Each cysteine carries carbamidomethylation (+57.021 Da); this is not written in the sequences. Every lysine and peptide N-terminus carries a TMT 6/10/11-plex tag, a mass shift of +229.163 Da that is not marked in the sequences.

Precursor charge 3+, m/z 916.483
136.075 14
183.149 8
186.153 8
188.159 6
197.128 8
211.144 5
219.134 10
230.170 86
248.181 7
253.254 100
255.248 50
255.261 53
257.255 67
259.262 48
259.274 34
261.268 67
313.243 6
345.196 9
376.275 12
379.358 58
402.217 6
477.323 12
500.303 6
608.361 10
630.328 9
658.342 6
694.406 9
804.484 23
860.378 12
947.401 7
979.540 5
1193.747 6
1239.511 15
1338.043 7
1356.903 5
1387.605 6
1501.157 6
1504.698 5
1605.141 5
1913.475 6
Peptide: DGIDDDSYESIFKPVMTK - very high, 99%
Molecular formula: C114[13C]12H198N23[15N]3O39S | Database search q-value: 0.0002 | Protein: Histone deacetylase (MGAL_10B094344, A0A8B6CG13) | Organism: Mytilus galloprovincialis | Observed mass: 2746.427 Da | Order not shown by the fragments: I3-D4, Y8-E9, S10-K13, P14-V15
Marked peaks:
Y immonium: 136.075
whole tag: 230.170
b1: 345.196
y1: 376.275
b2: 402.217
y2: 477.323
y3: 608.361
b4: 630.328
y5: 804.484
b6: 860.378
b7: 947.401
b9: 1239.511

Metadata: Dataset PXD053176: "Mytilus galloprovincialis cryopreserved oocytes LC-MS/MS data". The sample was sourced from Mytilus galloprovincialis. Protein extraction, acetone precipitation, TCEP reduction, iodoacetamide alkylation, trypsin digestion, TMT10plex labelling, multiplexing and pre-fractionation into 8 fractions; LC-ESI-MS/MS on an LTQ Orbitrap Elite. Sample details: material: oocytes; multiplexed conditions: seawater control, DMSO 1.5 M, ethylene glycol 1.5 M, each cryoprotectant with flash freezing or monitored slow freezing; fraction: 5. Protease used: trypsin. Tandem mass spectra were obtained on LTQ Orbitrap Elite.